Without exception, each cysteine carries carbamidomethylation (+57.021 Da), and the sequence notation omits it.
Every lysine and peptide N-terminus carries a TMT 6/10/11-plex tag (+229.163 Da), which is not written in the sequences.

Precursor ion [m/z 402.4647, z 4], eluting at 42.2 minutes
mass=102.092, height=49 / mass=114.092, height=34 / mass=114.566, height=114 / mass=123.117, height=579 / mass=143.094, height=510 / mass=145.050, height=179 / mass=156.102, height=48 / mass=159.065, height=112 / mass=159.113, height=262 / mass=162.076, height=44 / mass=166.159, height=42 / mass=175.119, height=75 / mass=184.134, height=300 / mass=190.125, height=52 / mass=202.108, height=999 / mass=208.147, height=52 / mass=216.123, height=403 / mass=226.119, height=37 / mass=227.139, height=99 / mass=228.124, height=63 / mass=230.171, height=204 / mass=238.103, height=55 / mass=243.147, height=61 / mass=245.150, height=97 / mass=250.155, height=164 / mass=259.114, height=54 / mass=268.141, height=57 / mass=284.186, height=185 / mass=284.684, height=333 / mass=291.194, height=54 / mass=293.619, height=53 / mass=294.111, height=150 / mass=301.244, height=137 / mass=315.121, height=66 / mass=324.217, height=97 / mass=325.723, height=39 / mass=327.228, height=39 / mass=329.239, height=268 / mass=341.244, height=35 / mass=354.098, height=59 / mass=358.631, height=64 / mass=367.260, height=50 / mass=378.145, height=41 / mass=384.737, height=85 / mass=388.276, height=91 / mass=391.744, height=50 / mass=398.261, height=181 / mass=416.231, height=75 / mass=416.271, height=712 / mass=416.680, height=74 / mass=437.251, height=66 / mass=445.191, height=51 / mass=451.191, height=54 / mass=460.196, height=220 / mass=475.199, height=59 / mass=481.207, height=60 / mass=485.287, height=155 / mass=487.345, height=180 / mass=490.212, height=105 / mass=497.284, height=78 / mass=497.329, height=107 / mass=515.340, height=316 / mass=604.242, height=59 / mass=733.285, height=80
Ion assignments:
175.12,y1
497.28,y4
490.21,y8^2
329.24,b1
416.27,b2
515.34,b3
481.21,y8-H2O^2
398.26,b2-H2O
497.33,b3-H2O
301.24,a1
388.28,a2
487.35,a3
230.17,whole tag
Sequence: VSVISVEEPPQR with a calcium ion in place of two protons (+37.947 Da) (unlocalised) - 90%
From protein: Electron transfer flavoprotein subunit beta (Etfb, Q9DCW4)
Position in protein: 222-233
Organism: Mus musculus

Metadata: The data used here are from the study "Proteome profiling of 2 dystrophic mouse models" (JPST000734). Sample source (organism): Mus musculus. The sample: strain: C57BL/6 background; material: tibialis anterior muscle; health: mixed: healthy and Duchenne muscular dystrophy models; time: 16 weeks of age; multiplexed genotypes: wild type, mdx, mdx52 (3 mice each); fraction: IEF fraction 54. The digestion used trypsin. The fragmentation method was HCD, and the measurements were made on Q Exactive.